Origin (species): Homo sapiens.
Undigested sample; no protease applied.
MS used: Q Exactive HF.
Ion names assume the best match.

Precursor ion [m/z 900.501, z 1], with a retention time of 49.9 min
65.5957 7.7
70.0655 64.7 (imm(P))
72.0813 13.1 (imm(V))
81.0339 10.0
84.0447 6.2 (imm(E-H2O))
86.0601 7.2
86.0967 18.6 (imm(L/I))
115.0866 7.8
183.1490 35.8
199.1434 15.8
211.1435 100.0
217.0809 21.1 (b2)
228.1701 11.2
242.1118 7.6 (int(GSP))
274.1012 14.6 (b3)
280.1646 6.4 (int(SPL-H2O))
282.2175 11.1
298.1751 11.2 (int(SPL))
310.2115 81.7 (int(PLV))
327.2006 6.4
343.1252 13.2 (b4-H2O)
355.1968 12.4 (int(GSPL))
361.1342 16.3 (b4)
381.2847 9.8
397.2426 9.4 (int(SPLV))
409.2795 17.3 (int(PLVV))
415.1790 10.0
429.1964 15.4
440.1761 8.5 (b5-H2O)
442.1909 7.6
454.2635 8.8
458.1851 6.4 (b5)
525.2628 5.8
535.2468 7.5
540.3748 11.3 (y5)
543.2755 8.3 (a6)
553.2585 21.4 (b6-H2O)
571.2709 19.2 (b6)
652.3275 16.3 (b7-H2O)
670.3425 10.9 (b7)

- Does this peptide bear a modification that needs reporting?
  Negative.

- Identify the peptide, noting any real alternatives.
  SEGSPLVVL
Posterior probability: 0.99
Lower-ranked matches: none